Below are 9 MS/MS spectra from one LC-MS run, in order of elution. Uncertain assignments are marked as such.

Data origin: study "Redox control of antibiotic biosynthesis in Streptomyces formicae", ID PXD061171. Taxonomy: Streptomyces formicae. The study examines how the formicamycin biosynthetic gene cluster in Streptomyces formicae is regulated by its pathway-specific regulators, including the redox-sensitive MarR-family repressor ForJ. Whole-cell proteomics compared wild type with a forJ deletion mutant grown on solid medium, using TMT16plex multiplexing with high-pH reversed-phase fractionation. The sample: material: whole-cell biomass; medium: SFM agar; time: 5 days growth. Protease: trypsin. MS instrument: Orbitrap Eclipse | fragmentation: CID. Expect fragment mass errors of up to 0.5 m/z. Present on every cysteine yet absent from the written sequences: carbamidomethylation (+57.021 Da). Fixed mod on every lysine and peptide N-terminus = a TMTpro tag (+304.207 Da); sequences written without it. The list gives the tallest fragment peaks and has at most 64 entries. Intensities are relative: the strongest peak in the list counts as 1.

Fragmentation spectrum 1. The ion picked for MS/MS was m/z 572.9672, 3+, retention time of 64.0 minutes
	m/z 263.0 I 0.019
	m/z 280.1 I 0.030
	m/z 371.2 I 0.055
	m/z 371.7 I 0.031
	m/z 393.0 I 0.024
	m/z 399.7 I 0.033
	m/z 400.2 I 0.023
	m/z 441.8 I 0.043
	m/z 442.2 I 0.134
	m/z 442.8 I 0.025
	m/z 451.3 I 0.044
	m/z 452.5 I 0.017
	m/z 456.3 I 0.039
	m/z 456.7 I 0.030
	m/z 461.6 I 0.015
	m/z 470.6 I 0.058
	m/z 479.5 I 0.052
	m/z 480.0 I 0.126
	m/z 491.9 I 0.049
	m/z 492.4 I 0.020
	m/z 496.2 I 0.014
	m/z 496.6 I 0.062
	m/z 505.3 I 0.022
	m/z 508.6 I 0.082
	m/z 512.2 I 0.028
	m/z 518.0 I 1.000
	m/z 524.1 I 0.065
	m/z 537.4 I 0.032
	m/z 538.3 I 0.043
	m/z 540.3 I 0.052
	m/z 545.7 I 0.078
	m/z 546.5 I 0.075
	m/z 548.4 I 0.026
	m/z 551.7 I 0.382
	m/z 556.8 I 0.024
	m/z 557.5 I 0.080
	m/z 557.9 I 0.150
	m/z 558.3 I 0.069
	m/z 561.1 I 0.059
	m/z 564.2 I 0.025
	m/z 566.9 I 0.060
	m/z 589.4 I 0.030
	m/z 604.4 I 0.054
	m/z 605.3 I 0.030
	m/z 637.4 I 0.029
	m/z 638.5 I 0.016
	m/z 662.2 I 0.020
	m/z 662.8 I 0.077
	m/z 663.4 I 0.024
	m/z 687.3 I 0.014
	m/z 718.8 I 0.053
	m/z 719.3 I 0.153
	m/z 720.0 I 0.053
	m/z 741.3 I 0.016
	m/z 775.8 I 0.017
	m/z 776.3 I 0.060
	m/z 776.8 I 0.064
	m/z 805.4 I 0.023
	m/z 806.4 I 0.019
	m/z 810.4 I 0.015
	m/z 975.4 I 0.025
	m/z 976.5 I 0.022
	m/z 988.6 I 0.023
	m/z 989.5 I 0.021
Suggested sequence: EAVHGLAGHM[Oxidation]INF via the M+1 peak (probable, 90%)
Calculated mass: 1714.8786 Da
Matched peaks: 280.1 is y2, 540.3 is y4, 805.4 is y7, 975.4 is y9, 556.8 is y10(2+), 505.3 is b2, 604.4 is b3, 456.3 is b6(2+), 491.9 is b7(2+), 442.2 is b10(3+), 719.3 is b11(2+), 518.0 is b12(3+), 480.0 is b11(3+) or y9-17(2+)

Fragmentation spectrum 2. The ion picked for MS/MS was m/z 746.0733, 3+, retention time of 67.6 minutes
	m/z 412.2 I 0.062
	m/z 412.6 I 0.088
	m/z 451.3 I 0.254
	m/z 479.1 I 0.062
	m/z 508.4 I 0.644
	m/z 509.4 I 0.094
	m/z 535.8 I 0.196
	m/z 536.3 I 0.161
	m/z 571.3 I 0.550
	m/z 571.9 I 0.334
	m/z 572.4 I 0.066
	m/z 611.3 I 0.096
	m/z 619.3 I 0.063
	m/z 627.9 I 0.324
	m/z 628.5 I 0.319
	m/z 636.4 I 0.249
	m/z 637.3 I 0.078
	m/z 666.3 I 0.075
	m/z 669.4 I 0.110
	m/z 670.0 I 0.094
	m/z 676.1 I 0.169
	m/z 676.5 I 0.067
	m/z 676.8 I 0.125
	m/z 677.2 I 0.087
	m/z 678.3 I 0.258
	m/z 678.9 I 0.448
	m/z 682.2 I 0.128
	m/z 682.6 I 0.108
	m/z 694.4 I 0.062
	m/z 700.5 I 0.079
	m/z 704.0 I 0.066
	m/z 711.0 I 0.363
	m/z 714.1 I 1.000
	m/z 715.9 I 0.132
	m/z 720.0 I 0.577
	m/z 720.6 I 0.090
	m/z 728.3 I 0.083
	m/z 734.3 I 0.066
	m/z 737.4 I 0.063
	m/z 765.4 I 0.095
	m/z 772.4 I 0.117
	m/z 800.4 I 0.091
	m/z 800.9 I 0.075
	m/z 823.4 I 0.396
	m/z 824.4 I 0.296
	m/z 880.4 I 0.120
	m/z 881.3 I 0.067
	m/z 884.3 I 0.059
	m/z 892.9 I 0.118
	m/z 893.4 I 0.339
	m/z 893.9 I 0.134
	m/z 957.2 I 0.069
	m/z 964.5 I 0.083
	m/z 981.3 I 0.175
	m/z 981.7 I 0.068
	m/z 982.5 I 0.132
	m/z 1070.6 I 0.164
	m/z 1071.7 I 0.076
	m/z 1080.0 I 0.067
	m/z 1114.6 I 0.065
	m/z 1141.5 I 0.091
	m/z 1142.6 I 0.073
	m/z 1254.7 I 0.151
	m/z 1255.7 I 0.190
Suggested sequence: STATYEIAITDEQGK via the M+1 peak (confident, 99%)
Calculated mass: 2234.1927 Da
Matched peaks: 451.3 is y1, 508.4 is y2, 636.4 is y3, 765.4 is y4, 880.4 is y5, 1070.6 is b7, 535.8 is b7(2+), 1141.5 is b8, 571.3 is b8(2+), 1254.7 is b9, 627.9 is b9(2+), 678.3 is b10(2+), 893.4 is b14(2+), 964.5 is y6-17, 669.4 is b10-18(2+), 800.4 is b12(2+) or a5, 509.4 is y2 M+1, 881.3 is y5 M+1, 1071.7 is b7 M+1, 1142.6 is b8 M+1

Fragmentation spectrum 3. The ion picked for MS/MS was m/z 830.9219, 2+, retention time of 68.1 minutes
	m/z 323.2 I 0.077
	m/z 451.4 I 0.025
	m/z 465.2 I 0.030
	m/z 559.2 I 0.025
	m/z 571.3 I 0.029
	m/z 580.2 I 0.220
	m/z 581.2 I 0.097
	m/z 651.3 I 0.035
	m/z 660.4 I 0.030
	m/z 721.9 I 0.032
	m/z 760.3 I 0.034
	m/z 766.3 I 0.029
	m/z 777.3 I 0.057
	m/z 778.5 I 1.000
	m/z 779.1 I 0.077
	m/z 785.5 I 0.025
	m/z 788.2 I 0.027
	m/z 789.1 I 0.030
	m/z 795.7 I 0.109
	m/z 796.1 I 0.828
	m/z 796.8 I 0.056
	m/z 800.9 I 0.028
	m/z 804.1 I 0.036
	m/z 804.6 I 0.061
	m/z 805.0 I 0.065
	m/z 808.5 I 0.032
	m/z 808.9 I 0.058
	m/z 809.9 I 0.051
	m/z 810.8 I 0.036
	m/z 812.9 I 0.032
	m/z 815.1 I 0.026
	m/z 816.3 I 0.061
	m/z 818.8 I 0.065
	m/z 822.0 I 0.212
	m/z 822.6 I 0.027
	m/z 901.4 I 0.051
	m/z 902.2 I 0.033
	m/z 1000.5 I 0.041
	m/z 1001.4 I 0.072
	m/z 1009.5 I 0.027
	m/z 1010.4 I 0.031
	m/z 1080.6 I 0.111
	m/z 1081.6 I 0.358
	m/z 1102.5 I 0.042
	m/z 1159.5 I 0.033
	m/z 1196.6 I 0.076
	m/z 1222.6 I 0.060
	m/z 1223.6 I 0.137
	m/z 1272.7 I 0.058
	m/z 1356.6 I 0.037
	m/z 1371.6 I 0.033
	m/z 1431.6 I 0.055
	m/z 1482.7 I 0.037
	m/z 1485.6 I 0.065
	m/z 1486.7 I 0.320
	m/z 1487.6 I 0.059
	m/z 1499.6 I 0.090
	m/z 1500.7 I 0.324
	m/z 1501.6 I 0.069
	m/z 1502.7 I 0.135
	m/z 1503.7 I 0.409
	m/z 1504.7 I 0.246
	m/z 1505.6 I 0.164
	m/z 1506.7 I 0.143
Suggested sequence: CDASYVTGLVDR via the M+1 peak (likely, 80%)
Matched peaks: 559.2 is y5, 660.4 is y6, 1009.5 is y9, 1080.6 is y10, 465.2 is b1, 580.2 is b2, 651.3 is b3, 901.4 is b5, 1000.5 is b6, 1485.6 is b11, 581.2 is b2 M+1

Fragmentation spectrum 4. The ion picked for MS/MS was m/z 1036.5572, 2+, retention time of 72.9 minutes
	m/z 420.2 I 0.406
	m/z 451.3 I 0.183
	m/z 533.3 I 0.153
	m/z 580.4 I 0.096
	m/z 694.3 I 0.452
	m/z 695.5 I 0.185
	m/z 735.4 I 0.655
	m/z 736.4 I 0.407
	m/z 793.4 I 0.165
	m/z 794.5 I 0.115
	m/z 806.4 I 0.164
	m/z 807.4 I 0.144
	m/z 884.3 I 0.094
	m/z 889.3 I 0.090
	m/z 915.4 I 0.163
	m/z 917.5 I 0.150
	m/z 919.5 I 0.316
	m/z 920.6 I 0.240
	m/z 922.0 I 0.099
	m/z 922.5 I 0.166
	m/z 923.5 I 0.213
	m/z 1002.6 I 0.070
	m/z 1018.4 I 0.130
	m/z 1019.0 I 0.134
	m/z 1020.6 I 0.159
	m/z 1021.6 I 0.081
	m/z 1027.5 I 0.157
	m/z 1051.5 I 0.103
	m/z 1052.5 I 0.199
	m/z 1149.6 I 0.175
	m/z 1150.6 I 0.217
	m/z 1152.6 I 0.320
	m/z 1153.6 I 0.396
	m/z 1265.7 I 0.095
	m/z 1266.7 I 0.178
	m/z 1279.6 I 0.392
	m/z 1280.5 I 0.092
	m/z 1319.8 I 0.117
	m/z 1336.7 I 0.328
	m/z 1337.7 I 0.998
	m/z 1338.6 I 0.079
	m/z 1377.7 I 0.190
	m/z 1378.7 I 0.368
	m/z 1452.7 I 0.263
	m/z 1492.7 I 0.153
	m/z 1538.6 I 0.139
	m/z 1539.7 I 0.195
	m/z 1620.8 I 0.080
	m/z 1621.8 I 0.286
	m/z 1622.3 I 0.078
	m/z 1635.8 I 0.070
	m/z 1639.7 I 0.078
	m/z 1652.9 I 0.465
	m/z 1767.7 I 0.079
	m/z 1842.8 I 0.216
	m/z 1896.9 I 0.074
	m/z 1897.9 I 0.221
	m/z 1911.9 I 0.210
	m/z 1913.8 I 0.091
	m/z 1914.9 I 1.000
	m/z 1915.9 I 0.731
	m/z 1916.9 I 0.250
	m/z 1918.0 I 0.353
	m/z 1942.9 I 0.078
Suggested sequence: DISDALTEEVNEK via the M+1 peak (probable, 85%); else DISDALTEEVN[Deamidated]EK (unlikely, 15%)
Either deamidation, or the instrument picked a heavier isotope.
Calculated mass: 2070.0978 Da
Matched peaks (first sequence): 451.3 is y1, 580.4 is y2, 694.3 is y3, 793.4 is y4, 922.5 is y5, 1051.5 is y6, 1152.6 is y7, 1265.7 is y8, 1336.7 is y9, 1538.6 is y11, 420.2 is b1, 533.3 is b2, 735.4 is b4, 806.4 is b5, 919.5 is b6, 1020.6 is b7, 1149.6 is b8, 1377.7 is b10, 1620.8 is b12, 1319.8 is y9-17, 1002.6 is b7-18, 695.5 is y3 M+1, 736.4 is b4 M+1, 1021.6 is b7 M+1

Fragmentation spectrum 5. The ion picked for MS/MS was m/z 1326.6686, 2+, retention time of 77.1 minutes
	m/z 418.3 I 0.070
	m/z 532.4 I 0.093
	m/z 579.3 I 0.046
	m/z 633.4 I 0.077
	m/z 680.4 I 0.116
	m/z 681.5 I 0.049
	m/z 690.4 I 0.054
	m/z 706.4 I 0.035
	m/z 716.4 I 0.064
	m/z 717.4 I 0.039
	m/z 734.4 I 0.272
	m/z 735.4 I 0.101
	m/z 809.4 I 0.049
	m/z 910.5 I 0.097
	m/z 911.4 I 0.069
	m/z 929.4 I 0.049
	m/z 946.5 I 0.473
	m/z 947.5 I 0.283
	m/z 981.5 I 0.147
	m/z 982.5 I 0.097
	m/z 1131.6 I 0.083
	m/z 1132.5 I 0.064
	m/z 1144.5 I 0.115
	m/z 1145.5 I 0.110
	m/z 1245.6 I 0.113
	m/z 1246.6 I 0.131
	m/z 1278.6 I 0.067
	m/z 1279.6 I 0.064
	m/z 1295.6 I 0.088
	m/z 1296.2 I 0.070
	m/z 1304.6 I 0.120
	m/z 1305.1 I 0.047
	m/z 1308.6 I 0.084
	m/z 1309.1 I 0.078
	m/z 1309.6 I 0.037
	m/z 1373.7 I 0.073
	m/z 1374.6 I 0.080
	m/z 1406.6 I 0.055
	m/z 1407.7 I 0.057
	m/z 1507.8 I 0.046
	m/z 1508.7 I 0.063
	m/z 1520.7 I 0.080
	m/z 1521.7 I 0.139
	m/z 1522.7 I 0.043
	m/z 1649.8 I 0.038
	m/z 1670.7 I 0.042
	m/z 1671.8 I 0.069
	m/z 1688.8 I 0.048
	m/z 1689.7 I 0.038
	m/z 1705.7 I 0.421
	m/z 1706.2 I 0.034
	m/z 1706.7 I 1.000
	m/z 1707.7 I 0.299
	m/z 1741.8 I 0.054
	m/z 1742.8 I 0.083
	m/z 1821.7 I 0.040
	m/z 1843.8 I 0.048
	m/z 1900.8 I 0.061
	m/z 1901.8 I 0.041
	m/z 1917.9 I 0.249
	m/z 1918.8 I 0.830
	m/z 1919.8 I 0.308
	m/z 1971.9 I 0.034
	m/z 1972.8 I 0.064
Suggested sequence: LNTTPDGQFQTYATETGAYIR via the M+1 peak (possible, 60%); else LNTTPDGQFQ[Deamidated]TYATETGAYIR (unlikely, 25%); else LNTTPDGQ[Deamidated]FQTYATETGAYIR (unlikely, 15%)
Either deamidation, or the instrument picked a heavier isotope.
Matched peaks (first sequence): 579.3 is y5, 680.4 is y6, 809.4 is y7, 910.5 is y8, 981.5 is y9, 1144.5 is y10, 1245.6 is y11, 1373.7 is y12, 1520.7 is y13, 1705.7 is y15, 1917.9 is y17, 418.3 is b1, 532.4 is b2, 633.4 is b3, 734.4 is b4, 946.5 is b6, 1131.6 is b8, 1278.6 is b9, 1406.6 is b10, 1507.8 is b11, 1670.7 is b12, 1741.8 is b13, 1971.9 is b15, 1688.8 is y15-17, 1900.8 is y17-17, 716.4 is b4-18, 929.4 is b6-17, 706.4 is a4, 681.5 is y6 M+1, 735.4 is b4 M+1, 911.4 is y8 M+1, 947.5 is b6 M+1, 982.5 is y9 M+1, 1132.5 is b8 M+1, 1279.6 is b9 M+1, 1407.7 is b10 M+1, 1689.7 is y15-17 M+1, 1901.8 is y17-17 M+1

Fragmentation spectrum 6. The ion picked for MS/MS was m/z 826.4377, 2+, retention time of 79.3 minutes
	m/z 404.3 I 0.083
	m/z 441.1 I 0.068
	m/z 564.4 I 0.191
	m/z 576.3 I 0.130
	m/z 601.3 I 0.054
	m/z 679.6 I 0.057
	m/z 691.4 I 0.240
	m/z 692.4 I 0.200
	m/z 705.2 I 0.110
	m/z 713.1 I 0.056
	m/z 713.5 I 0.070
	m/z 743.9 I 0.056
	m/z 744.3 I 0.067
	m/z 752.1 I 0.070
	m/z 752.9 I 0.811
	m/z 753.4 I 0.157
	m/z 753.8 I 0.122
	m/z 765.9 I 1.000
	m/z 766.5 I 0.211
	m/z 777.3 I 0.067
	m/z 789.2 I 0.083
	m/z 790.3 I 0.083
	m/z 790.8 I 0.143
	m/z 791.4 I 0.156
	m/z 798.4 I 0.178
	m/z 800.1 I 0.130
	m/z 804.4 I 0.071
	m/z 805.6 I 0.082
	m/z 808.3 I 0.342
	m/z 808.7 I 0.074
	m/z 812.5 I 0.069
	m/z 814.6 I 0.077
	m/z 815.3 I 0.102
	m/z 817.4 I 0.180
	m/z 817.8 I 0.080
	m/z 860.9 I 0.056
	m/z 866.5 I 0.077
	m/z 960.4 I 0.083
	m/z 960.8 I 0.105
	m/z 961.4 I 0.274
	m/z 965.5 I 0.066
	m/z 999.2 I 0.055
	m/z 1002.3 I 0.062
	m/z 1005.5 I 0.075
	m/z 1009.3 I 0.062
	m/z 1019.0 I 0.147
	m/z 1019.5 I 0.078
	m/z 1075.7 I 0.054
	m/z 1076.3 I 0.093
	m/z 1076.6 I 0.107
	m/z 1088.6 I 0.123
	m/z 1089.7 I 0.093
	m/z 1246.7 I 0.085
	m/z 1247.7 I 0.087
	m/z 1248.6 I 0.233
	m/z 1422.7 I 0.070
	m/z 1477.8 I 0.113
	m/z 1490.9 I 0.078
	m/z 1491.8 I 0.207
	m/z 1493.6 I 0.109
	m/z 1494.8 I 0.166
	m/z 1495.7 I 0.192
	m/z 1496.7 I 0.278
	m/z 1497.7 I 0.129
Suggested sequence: VGDDVPAELFER via the M+1 peak (possible, 60%)
Matched peaks: 564.4 is y4, 960.4 is y8, 1075.7 is y9, 1247.7 is y11, 404.3 is b1, 576.3 is b3, 691.4 is b4

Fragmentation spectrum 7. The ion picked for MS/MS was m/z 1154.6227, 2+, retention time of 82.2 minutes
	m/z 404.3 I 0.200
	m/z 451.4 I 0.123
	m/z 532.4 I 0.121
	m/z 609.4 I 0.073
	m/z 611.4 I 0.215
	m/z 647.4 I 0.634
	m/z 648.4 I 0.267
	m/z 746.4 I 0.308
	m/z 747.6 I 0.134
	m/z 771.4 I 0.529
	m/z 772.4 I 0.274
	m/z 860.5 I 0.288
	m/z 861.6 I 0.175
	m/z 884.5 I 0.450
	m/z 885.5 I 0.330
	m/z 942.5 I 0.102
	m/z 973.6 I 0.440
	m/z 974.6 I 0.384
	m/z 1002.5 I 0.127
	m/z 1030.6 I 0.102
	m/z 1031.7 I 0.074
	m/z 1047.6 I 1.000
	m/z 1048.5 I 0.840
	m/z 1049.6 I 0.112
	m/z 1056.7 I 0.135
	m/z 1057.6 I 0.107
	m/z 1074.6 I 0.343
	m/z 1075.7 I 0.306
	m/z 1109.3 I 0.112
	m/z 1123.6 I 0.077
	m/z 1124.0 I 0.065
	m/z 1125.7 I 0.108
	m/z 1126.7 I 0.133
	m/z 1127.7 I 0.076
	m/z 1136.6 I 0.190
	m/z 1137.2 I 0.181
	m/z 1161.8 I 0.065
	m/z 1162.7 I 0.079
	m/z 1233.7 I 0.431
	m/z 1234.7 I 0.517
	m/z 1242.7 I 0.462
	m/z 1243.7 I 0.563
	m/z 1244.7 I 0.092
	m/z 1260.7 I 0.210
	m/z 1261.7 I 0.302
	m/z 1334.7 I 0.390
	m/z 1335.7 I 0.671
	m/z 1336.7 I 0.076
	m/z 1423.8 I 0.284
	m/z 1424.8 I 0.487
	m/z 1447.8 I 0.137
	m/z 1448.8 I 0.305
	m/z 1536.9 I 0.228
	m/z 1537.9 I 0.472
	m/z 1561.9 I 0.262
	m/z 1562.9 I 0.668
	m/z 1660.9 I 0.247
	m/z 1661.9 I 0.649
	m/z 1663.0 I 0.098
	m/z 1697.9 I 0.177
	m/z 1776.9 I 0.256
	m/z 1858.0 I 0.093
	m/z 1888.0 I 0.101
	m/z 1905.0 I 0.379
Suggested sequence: VQDVNLTSVYLCCK via the M+1 peak (probable, 85%); else VQDVN[Deamidated]LTSVYLCCK (unlikely, 10%)
Either deamidation, or the instrument picked a heavier isotope.
Calculated mass: 2306.2260 Da
Matched peaks (first sequence): 451.4 is y1, 611.4 is y2, 771.4 is y3, 884.5 is y4, 1047.6 is y5, 1233.7 is y7, 1334.7 is y8, 1447.8 is y9, 1561.9 is y10, 1660.9 is y11, 404.3 is b1, 532.4 is b2, 647.4 is b3, 746.4 is b4, 860.5 is b5, 973.6 is b6, 1074.6 is b7, 1161.8 is b8, 1260.7 is b9, 1423.8 is b10, 1536.9 is b11, 1030.6 is y5-17, 1056.7 is b7-18, 1242.7 is b9-18, 1243.7 is b9-17, 648.4 is b3 M+1, 747.6 is b4 M+1, 772.4 is y3 M+1, 861.6 is b5 M+1, 1031.7 is y5-17 M+1, 1048.5 is y5 M+1, 1244.7 is b9-17 M+1

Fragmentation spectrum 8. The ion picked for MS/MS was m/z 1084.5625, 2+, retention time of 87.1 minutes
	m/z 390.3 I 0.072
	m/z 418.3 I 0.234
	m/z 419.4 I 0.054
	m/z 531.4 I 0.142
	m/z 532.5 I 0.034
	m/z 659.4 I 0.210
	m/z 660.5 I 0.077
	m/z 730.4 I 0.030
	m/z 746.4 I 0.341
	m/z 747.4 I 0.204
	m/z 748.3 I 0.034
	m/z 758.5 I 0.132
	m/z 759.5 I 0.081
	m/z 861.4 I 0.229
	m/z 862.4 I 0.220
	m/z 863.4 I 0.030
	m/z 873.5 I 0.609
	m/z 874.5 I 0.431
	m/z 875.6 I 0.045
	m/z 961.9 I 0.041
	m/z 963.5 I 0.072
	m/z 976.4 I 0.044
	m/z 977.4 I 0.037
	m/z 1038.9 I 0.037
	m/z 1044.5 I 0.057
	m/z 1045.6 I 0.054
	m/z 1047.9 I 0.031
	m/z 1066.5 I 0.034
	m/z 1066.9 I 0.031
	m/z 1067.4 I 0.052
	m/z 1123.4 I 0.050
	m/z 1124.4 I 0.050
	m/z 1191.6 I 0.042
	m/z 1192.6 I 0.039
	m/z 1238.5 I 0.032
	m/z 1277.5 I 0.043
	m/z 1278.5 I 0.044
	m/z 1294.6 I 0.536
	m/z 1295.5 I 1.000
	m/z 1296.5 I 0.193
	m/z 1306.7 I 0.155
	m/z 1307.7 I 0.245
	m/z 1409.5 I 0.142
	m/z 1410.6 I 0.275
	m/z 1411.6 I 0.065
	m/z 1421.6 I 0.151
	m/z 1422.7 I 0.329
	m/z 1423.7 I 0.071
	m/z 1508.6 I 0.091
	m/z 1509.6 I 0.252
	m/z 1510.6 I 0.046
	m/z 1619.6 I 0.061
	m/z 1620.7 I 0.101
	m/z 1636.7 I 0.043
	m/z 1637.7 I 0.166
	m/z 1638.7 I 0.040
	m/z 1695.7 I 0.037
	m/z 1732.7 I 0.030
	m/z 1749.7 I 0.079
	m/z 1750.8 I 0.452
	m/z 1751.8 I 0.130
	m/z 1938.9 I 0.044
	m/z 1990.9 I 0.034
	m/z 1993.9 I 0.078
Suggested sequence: ILQVDGN[Deamidated]FDDCLNLAR (possible, 50%); else ILQVDGNFDDCLNLAR via the M+1 peak (unlikely, 25%); else ILQVDGNFDDCLN[Deamidated]LAR (unlikely, 15%)
Either deamidation, or the instrument picked a heavier isotope.
Matched peaks (first sequence): 746.4 is y6, 861.4 is y7, 976.4 is y8, 1123.4 is y9, 1238.5 is y10, 1295.5 is y11, 1410.6 is y12, 1509.6 is y13, 1637.7 is y14, 1750.8 is y15, 418.3 is b1, 531.4 is b2, 659.4 is b3, 758.5 is b4, 873.5 is b5, 1045.6 is b7, 1192.6 is b8, 1307.7 is b9, 1422.7 is b10, 1695.7 is b12, 1993.9 is b15, 1277.5 is y11-18, 1278.5 is y11-17, 1619.6 is y14-18, 1620.7 is y14-17, 1732.7 is y15-18, 390.3 is a1, 730.4 is a4, 419.4 is b1 M+1, 532.5 is b2 M+1, 660.5 is b3 M+1, 747.4 is y6 M+1, 759.5 is b4 M+1, 874.5 is b5 M+1, 1296.5 is y11 M+1, 1411.6 is y12 M+1, 1423.7 is b10 M+1, 1510.6 is y13 M+1, 1638.7 is y14 M+1, 1751.8 is y15 M+1

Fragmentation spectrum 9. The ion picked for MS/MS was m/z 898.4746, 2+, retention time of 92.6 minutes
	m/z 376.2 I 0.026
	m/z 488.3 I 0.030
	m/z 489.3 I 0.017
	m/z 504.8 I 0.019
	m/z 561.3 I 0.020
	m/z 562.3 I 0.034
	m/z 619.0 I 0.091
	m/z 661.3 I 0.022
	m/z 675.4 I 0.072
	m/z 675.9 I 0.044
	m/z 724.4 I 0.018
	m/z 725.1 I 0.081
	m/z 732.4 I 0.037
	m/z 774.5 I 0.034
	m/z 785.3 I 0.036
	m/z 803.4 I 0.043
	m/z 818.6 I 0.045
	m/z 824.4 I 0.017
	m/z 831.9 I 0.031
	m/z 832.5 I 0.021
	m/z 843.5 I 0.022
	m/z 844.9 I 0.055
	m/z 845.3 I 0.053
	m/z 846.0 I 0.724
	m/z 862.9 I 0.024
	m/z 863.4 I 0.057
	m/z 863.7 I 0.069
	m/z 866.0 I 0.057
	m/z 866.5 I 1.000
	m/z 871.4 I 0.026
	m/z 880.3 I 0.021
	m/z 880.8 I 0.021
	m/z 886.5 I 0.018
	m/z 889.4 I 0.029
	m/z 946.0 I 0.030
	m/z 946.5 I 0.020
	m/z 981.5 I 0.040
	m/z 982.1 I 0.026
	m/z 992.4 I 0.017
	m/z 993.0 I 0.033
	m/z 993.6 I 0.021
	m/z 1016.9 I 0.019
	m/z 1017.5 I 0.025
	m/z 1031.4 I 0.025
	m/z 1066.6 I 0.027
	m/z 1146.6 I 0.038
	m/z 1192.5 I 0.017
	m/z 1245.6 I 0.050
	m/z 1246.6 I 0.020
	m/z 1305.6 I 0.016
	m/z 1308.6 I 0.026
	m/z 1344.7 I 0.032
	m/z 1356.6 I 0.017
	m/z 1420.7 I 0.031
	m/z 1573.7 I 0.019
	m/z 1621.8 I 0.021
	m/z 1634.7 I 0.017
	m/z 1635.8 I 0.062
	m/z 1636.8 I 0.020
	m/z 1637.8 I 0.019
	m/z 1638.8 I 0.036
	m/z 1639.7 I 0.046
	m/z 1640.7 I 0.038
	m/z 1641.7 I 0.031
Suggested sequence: AWLQELM[Oxidation]DEAIR via the M+1 peak (confident, 99%)
Calculated mass: 1793.9307 Da
Matched peaks: 488.3 is y4, 863.4 is y7, 376.2 is b1, 562.3 is b2, 675.4 is b3, 803.4 is b4, 732.4 is y6-18, 845.3 is y7-18